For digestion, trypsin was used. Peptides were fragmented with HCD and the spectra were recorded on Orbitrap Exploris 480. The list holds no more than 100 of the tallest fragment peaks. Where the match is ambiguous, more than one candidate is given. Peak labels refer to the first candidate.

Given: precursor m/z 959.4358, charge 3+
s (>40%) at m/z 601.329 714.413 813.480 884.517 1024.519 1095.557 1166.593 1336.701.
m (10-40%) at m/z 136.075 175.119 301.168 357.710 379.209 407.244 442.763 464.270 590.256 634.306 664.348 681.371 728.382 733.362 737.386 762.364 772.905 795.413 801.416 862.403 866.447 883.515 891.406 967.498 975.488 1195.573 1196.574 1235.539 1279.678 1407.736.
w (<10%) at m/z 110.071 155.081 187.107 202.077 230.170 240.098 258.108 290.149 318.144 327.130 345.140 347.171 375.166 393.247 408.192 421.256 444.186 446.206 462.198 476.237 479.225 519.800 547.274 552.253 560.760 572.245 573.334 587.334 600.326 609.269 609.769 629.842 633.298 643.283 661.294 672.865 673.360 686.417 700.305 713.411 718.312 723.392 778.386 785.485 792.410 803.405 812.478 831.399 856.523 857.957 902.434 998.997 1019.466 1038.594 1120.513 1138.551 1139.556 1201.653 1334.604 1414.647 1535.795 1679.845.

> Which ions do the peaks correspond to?
175.119,y1+ +R
379.209,y3+ +GF
733.362,y7+
862.403,y8+ +E
975.488,y9+ +L
1138.551,y10+ +Y
1195.573,y11+ +G
476.237,b2+ +(+229.16)-MD
547.274,b3+ +A
634.306,b4+ +S
762.364,b5+ +Q
891.406,b6+ +E
1019.466,b7+ +Q
1120.513,b8+ +T
1235.539,b9+ +D
1334.604,b10+ +V
136.075,Imm-Y
230.170,intact tag
1139.556,y10+ iso1
1196.574,y11+ iso1

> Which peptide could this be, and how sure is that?
(+229.16)-MDASQEQTDVESMGYLEPAADGFR [99%]

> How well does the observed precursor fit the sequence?
Error in ppm: +0.4 (calculated m/z 959.4354).

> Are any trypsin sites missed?
Zero.

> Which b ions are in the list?
b2, b3, b4, b5, b6, b7, b8, b9 and b10.

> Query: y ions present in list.
y1, y3, y7, y8, y9, y10 and y11.